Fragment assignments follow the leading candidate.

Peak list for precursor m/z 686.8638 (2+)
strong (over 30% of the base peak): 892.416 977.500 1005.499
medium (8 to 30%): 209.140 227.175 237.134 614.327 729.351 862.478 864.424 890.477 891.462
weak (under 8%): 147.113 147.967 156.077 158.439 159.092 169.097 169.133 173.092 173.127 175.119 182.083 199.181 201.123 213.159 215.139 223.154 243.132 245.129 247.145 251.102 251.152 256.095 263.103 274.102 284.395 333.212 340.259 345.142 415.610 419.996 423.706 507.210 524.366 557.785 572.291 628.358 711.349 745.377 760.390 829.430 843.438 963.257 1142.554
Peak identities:
274.102	b3
345.142	b4
614.327	b6
729.351	b7
892.416	b8
1005.499	b9
1142.554	b10
213.159	y2-18
256.095	b3-18
711.349	b7-18
864.424	a8
977.500	a9
Top hit: DGTAIRDYIHVL - 0.99
Formula: C61H97N17O19
Calculated monoisotopic mass: 1371.7147 Da
Precursor mass error: -1.2 ppm
Explained intensity: 54%
Bonds covered: 7 of 11
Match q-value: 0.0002
Protein match: UDP-glucose 4-epimerase (MMYC01_205873, A0A175W562)
Residues whose order the peaks leave open: D1-T3, I5-R6, V11-L12

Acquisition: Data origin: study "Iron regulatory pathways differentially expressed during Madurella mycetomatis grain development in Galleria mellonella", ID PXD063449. This one is from Madurella mycetomatis. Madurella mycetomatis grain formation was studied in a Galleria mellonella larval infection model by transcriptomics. Conditions of this sample: strain: MM55; material: mycelia; treatment: iron limitation; time: 7 days; medium: iron-deplete yeast nitrogen base with glucose and glutamine, pH 6.5; extract: SDS lysate, FASP tryptic digest. Cleaved with trypsin. Fragmentation was carried out by HCD, with Q Exactive as the instrument.